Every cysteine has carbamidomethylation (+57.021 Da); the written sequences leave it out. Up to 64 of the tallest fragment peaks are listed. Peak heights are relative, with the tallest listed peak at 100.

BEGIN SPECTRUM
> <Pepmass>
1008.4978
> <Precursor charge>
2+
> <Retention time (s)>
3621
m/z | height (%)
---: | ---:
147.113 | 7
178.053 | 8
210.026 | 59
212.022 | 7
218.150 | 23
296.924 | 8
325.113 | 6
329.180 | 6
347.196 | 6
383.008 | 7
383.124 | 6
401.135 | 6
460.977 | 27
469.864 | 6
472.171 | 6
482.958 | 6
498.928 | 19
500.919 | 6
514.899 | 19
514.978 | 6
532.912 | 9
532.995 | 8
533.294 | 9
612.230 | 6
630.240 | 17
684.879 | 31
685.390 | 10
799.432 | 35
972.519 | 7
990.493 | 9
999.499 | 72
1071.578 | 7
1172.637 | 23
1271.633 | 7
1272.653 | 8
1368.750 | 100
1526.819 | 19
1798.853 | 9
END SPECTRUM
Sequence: ESSDAGTPVTVARPDSVEAK
Confidence in the match: 0.99
Competing matches: none in contention
Theoretical neutral mass: 2014.9807 Da
Error: +0.2 ppm
Intensity explained: 62%
Backbone bonds with an ion: 11 of 19
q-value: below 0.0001
Order not shown by the fragments: E1-D4, G6-T7, P8-V9, A12-R13, P14-D15, S16-V17
Ions assigned: 147.113 y(1), 218.150 y(2), 329.180 y(3)-H2O, 347.196 y(3), 401.135 b(4)-H2O, 472.171 b(5)-H2O, 533.294 y(5), 630.240 b(7)-H2O, 684.879 y(13)++, 799.432 y(16)++, 972.519 y(9), 999.499 precursor-H2O++, 1071.578 y(10), 1172.637 y(11), 1271.633 b(13), 1368.750 y(13), 1526.819 y(15), 1798.853 b(18)

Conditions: Proteins were proteolysed with trypsin. The peptides were measured on Q Exactive.